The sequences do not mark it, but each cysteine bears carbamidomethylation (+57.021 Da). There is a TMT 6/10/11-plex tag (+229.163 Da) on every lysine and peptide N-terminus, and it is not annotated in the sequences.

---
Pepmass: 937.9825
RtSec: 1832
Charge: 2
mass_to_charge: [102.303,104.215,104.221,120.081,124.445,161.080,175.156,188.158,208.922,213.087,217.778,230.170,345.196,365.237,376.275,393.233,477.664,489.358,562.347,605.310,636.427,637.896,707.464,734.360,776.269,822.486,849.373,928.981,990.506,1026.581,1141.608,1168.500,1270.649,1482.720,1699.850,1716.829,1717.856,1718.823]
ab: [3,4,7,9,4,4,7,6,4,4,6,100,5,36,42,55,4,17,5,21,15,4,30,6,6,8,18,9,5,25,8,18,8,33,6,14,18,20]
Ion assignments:
mz,ion
120.081,imm F
213.087,internal PD
230.170,whole tag
365.237,a1
376.275,y1
393.233,b1
489.358,y2
605.310,b3
636.427,y3
707.464,y4
734.360,b4
822.486,y5
849.373,b5
928.981,parent-H2O++
1026.581,y7
1141.608,y8
1168.500,b8
1270.649,y9
1482.720,y11
Candidate: YPDEN[+0.9840]GFDAFLK
Chance of being right: 0.99
Chemical formula: C82[13C]8H129N15[15N]2O26
Explained intensity: 78%
Bond coverage: 9 of 11
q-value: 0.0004
Neutral mass: 1873.950 Da
Residues whose order the peaks leave open: P2-D3, G6-F7

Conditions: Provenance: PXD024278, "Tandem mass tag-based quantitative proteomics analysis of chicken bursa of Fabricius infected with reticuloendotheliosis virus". The specimen is from Gallus gallus. Sample conditions: strain: specific-pathogen-free chicken; material: bursa of Fabricius; fraction: 5. The enzyme used for digestion was trypsin. Fragment spectra were generated by HCD and measured on Q Exactive Plus.